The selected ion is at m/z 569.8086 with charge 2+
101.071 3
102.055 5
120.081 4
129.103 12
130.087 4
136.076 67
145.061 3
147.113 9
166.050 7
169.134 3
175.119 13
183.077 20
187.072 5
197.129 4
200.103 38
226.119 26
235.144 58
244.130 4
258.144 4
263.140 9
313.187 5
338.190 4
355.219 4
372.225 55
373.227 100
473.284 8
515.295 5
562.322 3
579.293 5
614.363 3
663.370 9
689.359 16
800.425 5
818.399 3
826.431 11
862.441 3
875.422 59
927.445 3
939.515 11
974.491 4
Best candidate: AQLYTTNTVK (99%)
PTMs: none | Formula: C50H83N13O17 | Monoisotopic mass: 1137.6030 Da | Error: -0.3 ppm | Matched intensity: 42% | Bonds covered: 5 of 9 | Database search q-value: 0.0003
Peaks accounted for:
| m/z | ion |
|---|---|
| 147.113 | y1 |
| 562.322 | y5 |
| 663.370 | y6 |
| 826.431 | y7 |
| 939.515 | y8 |
| 200.103 | b2 |
| 313.187 | b3 |
| 129.103 | y1-H2O |
| 130.087 | y1-NH3 |
| 183.077 | b2-NH3 |
| 875.422 | b8-H2O |
| 974.491 | b9-H2O |
| 101.071 | imm(Q) |
| 136.076 | imm(Y) |

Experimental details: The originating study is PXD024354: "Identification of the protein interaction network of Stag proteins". The sample was obtained from Homo sapiens. Experimental condition: strain: HCT116 RAD21-mAID-mClover OsTIR1; material: chromatin-bound protein immunoprecipitate. Digest: trypsin. Note that the instrument was Q Exactive. The software merged each recognised isotope cluster into one peak at charge 1.